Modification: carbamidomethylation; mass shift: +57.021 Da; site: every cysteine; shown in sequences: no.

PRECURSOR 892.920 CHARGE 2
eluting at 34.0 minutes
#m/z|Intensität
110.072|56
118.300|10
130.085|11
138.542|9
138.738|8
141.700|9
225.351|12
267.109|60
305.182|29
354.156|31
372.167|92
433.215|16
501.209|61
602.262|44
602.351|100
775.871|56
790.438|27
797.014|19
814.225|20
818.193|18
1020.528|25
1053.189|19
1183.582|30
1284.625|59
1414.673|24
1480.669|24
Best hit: SFHETYETSTPSLSAK
Conf.: 0.99
PTMs: none | Molecular formula: C78H117N19O29 | Theoretical neutral mass: 1783.8265 Da | Intensity explained: 81% | Bonds covered: 8 of 15 | Protein: G protein-activated inward rectifier potassium channel 2 (KCNJ6, P48051)
Matched peaks: 110.072 = imm. H, 130.085 = y_1-NH3, 267.109 = int(HE), 305.182 = y_3, 354.156 = b_3-H2O, 372.167 = b_3, 501.209 = b_4, 602.262 = b_5, 602.351 = y_6, 775.871 = y_14++, 790.438 = y_8, 1020.528 = y_10, 1183.582 = y_11, 1284.625 = y_12, 1480.669 = b_13

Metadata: Sample: Homo sapiens. The data were collected using HCD fragmentation.